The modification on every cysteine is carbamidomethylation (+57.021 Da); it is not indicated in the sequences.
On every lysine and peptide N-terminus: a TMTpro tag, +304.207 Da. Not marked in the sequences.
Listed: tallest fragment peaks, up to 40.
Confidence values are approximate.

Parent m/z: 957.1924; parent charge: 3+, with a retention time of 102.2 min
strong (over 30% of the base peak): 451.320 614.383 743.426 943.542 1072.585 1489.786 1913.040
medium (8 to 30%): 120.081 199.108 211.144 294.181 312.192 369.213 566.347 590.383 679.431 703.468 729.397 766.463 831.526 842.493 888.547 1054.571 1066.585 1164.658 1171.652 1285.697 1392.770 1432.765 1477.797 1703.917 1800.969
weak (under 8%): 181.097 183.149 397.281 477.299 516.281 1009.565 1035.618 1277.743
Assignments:
  451.320 y1 +K
  566.347 y2 +D
  679.431 y3 +L
  766.463 y4 +S
  1009.565 y6 +GW
  1066.585 y7 +G
  1477.797 y11
  477.299 b2 +TA
  590.383 b3 +L
  703.468 b4 +L
  831.526 b5 +Q
  888.547 b6 +G
  1035.618 b7 +F
  1164.658 b8 +E
  1277.743 b9 +L
  1392.770 b10 +D
  120.081 F immonium
ID: TALLQGFELDPSNLGGWSLDK
Confidence: high, 99%
Also possible: none found
Mods: only the fixed ones
Chemical formula: C118[13C]14H207N27[15N]4O39
Calculated mass: 2868.5519 Da
Precursor error: +1.2 ppm
Explained intensity: 35%
Bonds covered: 15 of 20
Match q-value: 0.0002
Source protein: Teneurin-2 (Tenm2, Q9R1K2)
Protein's organism: Rattus norvegicus
Measured neutral mass: 2868.555 Da
Order not fixed by the main ion series: T1-A2, P11-L14, G16-W17

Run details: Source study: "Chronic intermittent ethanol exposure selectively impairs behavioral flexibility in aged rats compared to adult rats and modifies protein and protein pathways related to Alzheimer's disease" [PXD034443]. Organism: Rattus norvegicus. The sample: material: hippocampus; time: aged (70 weeks old at start); tmt mix: ethanol gavage and water gavage rats; fraction: 12. For digestion, trypsin was used. Instrument for these spectra: Q Exactive HF.